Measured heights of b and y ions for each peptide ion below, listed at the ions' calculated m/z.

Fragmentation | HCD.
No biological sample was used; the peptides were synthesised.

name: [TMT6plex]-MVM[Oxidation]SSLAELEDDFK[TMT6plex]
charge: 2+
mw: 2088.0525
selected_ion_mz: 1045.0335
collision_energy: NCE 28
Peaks
361.211 : 31 <b1>
376.276 : 24 <y1>
460.279 : 31 <b2>
523.344 : 100 <y2>
607.315 : 13 <b3>
638.371 : 48 <y3>
694.347 : 7 <b4>
753.398 : 18 <y4>
781.379 : 8 <b5>
882.441 : 10 <y5>
894.463 : 12 <b6>
965.500 : 11 <b7>
995.525 : 16 <y6>
1094.542 : 9 <b8>
1124.567 : 9 <y7>
1195.604 : 11 <y8>
1207.626 : 5 <b9>
1308.688 : 4 <y9>
1336.669 : 3 <b10>
1395.720 : 2 <y10>
1451.696 : 6 <b11>
1482.753 : 3 <y11>
1566.723 : 9 <b12>

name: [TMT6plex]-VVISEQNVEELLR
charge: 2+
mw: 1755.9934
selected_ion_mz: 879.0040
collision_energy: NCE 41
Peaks
175.119 : 64 <y1>
288.203 : 9 <y2>
329.239 : 100 <b1>
401.287 : 25 <y3>
428.307 : 73 <b2>
530.330 : 27 <y4>
541.391 : 39 <b3>
628.423 : 22 <b4>
659.372 : 6 <y5>
757.466 : 20 <b5>
758.441 : 10 <y6>
872.484 : 6 <y7>
885.524 : 17 <b6>
999.567 : 19 <b7>
1000.542 : 19 <y8>
1098.636 : 4 <b8>
1129.585 : 6 <y9>
1216.617 : 22 <y10>
1227.678 : 3 <b9>
1329.701 : 17 <y11>
1356.721 : 4 <b10>
1428.769 : 20 <y12>

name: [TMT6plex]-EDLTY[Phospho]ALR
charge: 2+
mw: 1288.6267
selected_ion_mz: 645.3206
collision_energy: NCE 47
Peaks
175.119 : 100 <y1>
288.203 : 12 <y2>
359.213 : 16 <b1>
474.240 : 72 <b2>
587.324 : 23 <b3>
602.270 : 4 <y4>
688.371 : 27 <b4>
703.317 : 3 <y5>
816.402 : 13 <y6>
931.401 : 9 <b5>
1002.438 : 2 <b6>

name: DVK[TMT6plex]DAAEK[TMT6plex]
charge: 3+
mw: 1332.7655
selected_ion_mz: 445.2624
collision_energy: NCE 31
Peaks
215.103 : 16 <b2>
286.684 : 8 <b3(2+)>
288.681 : 2 <y3(2+)>
344.197 : 14 <b4(2+)>
376.276 : 61 <y1>
379.716 : 6 <b5(2+)>
415.234 : 2 <b6(2+)>
505.318 : 80 <y2>
560.342 : 48 <y6(2+)>
572.361 : 24 <b3>
576.355 : 100 <y3>
647.393 : 13 <y4>
687.387 : 25 <b4>
758.425 : 10 <b5>
762.419 : 10 <y5>
829.462 : 3 <b6>